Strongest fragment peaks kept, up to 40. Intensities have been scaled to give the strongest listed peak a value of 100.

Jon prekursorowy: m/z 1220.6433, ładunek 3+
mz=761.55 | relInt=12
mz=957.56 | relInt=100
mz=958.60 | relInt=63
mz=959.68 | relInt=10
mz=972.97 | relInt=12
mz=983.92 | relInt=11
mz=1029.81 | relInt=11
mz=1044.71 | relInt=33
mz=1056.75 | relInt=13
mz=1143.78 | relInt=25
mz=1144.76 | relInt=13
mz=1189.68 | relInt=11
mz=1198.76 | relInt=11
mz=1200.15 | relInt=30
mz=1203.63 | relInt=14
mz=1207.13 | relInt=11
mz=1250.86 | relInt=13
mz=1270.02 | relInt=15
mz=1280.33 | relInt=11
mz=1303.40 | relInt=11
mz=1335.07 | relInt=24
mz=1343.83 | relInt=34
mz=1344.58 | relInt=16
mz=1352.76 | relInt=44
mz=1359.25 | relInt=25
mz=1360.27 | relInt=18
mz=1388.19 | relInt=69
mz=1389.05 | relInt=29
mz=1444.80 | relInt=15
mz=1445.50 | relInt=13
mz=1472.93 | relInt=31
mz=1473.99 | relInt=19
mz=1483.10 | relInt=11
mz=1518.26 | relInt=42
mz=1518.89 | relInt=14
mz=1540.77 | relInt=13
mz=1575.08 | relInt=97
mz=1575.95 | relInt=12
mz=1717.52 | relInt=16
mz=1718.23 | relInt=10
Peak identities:
| m/z | ion |
|---|---|
| 761.55 | y8 |
| 957.56 | y10 +PV |
| 1056.75 | y11 +V |
| 1143.78 | y12 +S |
| 1472.93 | y15 +NQS |
| 1280.33 | y24++ |
| 1359.25 | y26++ +GT |
| 1388.19 | y27++ +G |
| 1518.26 | y29++ +FL |
| 958.60 | y10 iso1 |
| 1144.76 | y12 iso1 |
| 1473.99 | y15 iso1 |
Possible peptides: {"QVDGIIFLGGTITEEMKELINQSSVPVVVSGTNGK": "strong"}
Formula: C160H267N41O54S
Theoretical neutral mass: 3658.9128 Da
Mass error: -1.3 ppm
Explained intensity: 43%
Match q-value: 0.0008
From protein: Catabolite control protein A (ccpA, P67655)
Protein positions: 116-150
Protein's organism: Staphylococcus aureus
Stretches of unproven order: Q1-I6, F7-L8, G10-T11, I12-I20, N21-S23, P26-V27, V28-K35

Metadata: The sample was obtained from Staphylococcus aureus subsp. aureus str. Newman. Experimental condition: strain: Newman; material: cells; medium: chemically defined medium without methionine; treatment: methionine addition after methionine deprivation; dose: 10 mM methionine. Enzyme used for proteolysis: trypsin. Fragment tolerance: 0.5 m/z.